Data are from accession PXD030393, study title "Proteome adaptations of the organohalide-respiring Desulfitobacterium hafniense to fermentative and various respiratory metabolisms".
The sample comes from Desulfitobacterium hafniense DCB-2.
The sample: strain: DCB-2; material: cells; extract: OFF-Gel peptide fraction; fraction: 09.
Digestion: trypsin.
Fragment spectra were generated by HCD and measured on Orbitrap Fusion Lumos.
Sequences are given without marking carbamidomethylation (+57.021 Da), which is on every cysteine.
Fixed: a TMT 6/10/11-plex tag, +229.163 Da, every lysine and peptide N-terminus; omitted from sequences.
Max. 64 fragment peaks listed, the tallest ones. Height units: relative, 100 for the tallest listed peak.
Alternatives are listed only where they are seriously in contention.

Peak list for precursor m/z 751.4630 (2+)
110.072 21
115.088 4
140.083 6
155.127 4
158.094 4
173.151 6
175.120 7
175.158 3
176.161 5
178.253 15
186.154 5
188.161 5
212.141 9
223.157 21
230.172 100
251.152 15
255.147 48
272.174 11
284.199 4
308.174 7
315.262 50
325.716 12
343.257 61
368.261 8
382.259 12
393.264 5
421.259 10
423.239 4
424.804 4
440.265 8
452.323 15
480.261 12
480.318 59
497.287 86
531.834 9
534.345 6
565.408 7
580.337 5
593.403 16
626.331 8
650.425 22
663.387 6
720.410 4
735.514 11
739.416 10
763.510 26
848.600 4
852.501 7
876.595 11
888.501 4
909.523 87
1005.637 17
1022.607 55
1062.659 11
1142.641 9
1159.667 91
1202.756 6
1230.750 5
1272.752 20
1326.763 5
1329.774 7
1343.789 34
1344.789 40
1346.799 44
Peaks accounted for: y1 +R = 175.120; y2 +P = 272.174; y4 +PA = 440.265; y5 +G = 497.287; y6 +E = 626.331; y7 +I = 739.416; y8 +L = 852.501; y9 +G = 909.523; y10 +I = 1022.607; y11 +H = 1159.667; y11 2+ = 580.337; b1 +I = 343.257; b2 +H = 480.318; b3 +I = 593.403; b4 +G = 650.425; b5 +L = 763.510; b6 +I = 876.595; b7 +E = 1005.637; b8 +G = 1062.659; b8 2+ = 531.834; b10 +PA = 1230.750; y1-NH3 = 158.094; y2-NH3 = 255.147; y4-NH3 = 423.239; y5-NH3 = 480.261; y11-NH3 = 1142.641; a1 = 315.262; a2 = 452.323; a3 = 565.408; a5 = 735.514; a6 = 848.600; a10 = 1202.756; internal HI-CO = 223.157; internal HI = 251.152; internal IGL = 284.199; internal HIG = 308.174; internal HIGL = 421.259; imm H = 110.072; whole tag = 230.172
Interpretation: IHIGLIEGPAPR
Est. probability: 99%
Lower-ranked matches: none found
Chemical formula: C66[13C]4H117N18[15N]O17
Intensity explained: 78%
Bonds covered: 10 of 11
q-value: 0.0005
From protein: Transcriptional regulator, LysR family (Dhaf_0263, B8G0R2)
Position in protein: 141-152
Measured neutral mass: 1500.911 Da
Order not shown by the fragments: P9-A10